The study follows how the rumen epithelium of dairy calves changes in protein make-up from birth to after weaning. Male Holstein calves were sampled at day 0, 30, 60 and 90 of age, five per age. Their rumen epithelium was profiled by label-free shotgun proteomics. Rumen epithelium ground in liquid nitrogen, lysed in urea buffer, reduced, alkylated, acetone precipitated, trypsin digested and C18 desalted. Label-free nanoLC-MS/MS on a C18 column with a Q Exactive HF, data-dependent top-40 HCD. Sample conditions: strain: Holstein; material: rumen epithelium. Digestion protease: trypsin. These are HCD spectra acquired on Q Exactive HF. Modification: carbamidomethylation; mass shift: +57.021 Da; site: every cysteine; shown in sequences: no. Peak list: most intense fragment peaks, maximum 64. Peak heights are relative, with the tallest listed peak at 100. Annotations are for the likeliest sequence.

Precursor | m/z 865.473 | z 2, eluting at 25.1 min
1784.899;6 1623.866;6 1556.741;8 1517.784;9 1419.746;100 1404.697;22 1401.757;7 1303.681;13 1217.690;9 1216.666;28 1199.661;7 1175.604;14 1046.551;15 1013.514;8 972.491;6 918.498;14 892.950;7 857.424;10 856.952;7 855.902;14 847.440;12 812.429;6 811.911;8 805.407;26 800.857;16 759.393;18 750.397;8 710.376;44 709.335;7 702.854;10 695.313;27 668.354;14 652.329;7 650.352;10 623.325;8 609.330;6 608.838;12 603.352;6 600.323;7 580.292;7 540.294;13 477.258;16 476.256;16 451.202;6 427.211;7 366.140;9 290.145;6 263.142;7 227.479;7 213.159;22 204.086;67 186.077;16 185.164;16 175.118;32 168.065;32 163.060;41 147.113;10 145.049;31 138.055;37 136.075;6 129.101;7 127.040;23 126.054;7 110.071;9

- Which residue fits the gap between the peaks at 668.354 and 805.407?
  Gap: 137.053 | Match: histidine (H) | Residue mass: 137.059

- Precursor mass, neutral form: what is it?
  From (m/z − 1.00728) × 2 we get 1728.931 Da.

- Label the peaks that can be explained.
  175.12 -> y1 | 290.15 -> y2 | 427.21 -> y3 | 540.29 -> y4 | 668.35 -> y5 | 805.41 -> y6 | 918.50 -> y7 | 1046.55 -> y8 | 1175.60 -> y9 | 652.33 -> y10²⁺ | 1404.70 -> y11 | 702.85 -> y11²⁺ | 1517.78 -> y12 | 759.39 -> y12²⁺ | 213.16 -> b2 | 750.40 -> y12-H2O²⁺ | 185.16 -> a2 | 856.95 -> precursor-NH3²⁺ | 110.07 -> imm. H

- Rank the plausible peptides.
  LVLTQEQLHQLHDR [0.99]

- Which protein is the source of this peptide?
  Dynactin subunit 1 (DCTN1, A0A3Q1LJA4), residues 1298 to 1311.

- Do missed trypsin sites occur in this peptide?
  The peptide contains none.

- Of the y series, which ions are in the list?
  y1, y2, y3, y4, y5, y6, y7, y8, y9, y10, y11 and y12.